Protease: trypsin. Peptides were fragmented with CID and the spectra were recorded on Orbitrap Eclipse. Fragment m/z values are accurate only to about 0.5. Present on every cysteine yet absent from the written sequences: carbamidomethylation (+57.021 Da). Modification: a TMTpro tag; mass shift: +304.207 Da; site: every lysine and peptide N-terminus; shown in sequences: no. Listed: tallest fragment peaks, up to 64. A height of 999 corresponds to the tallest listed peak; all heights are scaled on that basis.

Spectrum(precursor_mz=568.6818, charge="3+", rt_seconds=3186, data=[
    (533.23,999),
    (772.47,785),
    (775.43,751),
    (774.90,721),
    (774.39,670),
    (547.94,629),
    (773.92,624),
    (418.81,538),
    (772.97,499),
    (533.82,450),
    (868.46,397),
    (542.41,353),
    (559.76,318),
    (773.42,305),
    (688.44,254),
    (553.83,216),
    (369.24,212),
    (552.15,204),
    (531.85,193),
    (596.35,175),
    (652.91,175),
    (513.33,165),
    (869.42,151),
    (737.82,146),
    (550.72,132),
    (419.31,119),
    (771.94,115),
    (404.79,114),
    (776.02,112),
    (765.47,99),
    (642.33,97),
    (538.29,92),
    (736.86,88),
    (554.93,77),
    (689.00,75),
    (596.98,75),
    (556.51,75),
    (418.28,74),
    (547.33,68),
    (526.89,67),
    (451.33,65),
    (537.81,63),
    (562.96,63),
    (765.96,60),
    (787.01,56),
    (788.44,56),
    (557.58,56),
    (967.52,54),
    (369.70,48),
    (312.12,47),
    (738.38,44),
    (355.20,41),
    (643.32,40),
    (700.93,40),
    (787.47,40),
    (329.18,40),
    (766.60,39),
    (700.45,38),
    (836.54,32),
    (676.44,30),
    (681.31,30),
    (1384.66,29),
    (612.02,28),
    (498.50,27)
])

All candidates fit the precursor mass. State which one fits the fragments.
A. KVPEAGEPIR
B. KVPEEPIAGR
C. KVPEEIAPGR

Choice C (KVPEEIAPGR). The b and y ions that match come to 10 for A, 13 for B and 15 for C.

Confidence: secure, 99%
Peak labels: y3-NH3 (312.12), y3 (329.18), b1++ (369.24), b2++ (418.81), y5 (513.33), b4++ (531.85), precursor-H2O+++ (562.96), b5++ (596.35), y6 (642.33), y6 M+1 (643.32), b6++ (652.91), b7++ (688.44), b8++ (736.86), b9++ (765.47), b2 (836.54), y8 (868.46), y8 M+1 (869.42), y9 (967.52)